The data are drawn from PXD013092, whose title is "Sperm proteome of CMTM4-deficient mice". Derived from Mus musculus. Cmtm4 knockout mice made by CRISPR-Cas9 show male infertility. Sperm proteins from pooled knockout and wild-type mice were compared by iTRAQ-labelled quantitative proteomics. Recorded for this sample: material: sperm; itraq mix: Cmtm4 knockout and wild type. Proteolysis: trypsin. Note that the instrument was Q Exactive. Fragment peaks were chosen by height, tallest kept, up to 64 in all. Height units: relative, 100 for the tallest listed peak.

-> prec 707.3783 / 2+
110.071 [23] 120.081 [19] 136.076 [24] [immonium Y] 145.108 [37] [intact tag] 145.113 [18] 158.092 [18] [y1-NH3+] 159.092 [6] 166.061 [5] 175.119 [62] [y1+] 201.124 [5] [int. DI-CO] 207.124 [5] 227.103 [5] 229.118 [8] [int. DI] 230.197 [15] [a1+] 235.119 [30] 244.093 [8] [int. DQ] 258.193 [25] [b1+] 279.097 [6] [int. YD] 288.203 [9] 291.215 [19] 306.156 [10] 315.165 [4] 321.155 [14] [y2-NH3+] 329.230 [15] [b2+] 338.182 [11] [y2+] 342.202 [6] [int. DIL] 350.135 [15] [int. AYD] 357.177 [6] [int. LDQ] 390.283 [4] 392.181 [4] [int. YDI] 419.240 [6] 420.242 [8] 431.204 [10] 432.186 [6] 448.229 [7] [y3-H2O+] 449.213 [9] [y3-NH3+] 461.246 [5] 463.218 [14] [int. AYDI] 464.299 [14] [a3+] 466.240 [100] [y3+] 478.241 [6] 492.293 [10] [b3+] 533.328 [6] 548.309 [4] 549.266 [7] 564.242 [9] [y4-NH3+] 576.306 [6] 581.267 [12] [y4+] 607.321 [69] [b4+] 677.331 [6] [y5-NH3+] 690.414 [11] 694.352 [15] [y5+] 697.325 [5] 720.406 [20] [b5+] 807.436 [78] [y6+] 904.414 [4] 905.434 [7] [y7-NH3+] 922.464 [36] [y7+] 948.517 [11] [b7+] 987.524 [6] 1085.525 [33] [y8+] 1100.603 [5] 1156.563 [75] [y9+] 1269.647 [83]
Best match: (itraq4)-LAYDILDQYR
Confidence in the match: very high, 99%
Mods: an iTRAQ 4-plex tag on the N-terminus; Intensity explained: 71%; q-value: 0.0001; Precursor neutral mass: 1412.742 Da; Stretches of unproven order: none